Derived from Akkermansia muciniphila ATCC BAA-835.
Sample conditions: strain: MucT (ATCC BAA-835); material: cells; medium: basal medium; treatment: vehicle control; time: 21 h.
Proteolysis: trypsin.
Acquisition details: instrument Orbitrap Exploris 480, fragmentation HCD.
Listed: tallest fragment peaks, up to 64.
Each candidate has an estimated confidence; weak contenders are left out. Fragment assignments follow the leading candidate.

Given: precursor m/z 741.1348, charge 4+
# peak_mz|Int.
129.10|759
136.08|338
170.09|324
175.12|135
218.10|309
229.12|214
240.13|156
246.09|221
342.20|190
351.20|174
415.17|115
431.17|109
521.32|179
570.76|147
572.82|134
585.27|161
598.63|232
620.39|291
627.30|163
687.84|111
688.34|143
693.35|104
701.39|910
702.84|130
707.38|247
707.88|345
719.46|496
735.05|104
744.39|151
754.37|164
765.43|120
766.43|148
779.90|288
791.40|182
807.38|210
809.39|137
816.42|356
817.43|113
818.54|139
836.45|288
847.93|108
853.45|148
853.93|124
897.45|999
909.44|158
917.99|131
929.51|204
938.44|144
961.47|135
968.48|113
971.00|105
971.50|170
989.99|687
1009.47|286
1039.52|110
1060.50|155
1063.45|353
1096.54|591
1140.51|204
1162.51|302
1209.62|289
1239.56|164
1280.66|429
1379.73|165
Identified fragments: 175.12 [y1 +R] | 701.39 [y7] | 351.20 [y7(2+)] | 816.42 [y8 +D] | 929.51 [y9 +I] | 572.82 [y11(2+) +SK] | 687.84 [y13(2+) +DD] | 744.39 [y14(2+) +I] | 779.90 [y15(2+) +A] | 836.45 [y16(2+) +I] | 1063.45 [b10] | 1162.51 [b11 +V] | 909.44 [b17(2+)] | 754.37 [b21(3+)] | 693.35 [b13-18(2+)] | 688.34 [y13(2+) 13C]
Proposed peptide: STDGGRTWSDVKIAIDDSKIDPSLGATR
ID confidence: 0.90
Alternative assignments: -
PTMs: none | Formula: C125H205N37O46 | Calculated mass: 2960.4839 Da | Share of listed intensity explained: 26% | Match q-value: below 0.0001 | Source protein: exo-alpha-sialidase (Amuc_1835, B2UN42) | Organism: Akkermansia muciniphila | Neutral mass: 2960.510 Da | Order not shown by the fragments: S1-D10, S18-K19, P22-T27
Likely co-fragmented peptide: NMGGAPDAMVAIGADHEDIAIR (3+, m/z 742.02): 246.09 [b2] | 431.17 [b5] | 853.45 [y7] | 968.48 [y8] | 1039.52 [y9] | 1096.54 [y10] | 1209.62 [y11] | 1280.66 [y12] | 1379.73 [y13]